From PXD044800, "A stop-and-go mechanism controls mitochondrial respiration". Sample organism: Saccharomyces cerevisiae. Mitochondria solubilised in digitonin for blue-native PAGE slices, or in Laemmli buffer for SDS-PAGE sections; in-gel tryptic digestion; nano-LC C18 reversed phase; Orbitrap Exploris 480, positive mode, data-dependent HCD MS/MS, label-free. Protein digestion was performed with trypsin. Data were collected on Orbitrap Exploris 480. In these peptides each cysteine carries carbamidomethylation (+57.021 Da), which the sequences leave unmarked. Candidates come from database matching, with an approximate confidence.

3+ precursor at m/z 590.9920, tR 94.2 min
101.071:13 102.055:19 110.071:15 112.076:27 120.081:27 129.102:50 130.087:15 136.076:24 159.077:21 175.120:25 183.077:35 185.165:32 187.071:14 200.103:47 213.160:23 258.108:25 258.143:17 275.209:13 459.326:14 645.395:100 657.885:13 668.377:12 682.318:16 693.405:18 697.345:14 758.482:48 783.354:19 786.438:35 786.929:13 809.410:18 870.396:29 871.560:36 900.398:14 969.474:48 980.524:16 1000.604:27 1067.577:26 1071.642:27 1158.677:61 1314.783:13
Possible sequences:
#1 AQGEAK(fo)SAELIGEAIKK (90%)
Protein: Prohibitin-2 (PHB2, P50085)
Position in protein: 245-261
Organism: Saccharomyces cerevisiae
Observed mass: 1769.954 Da
Order not fixed by the main ion series: A1-Q2, G3-E4, G12-E13, A14-I15
Marked peaks: {"101.07": "immonium Q", "102.06": "immonium E", "129.10": "y1-H2O", "130.09": "y1-NH3", "159.08": "int SA", "183.08": "b2-NH3", "187.07": "int GE", "200.10": "b2", "258.11": "int GEA", "275.21": "y2", "459.33": "y4", "645.40": "y6", "657.89": "y12 2+", "682.32": "b7-H2O", "693.41": "y13 2+", "758.48": "y7", "786.44": "y15 2+", "871.56": "y8", "900.40": "b9", "1000.60": "y9", "1071.64": "y10", "1158.68": "y11"}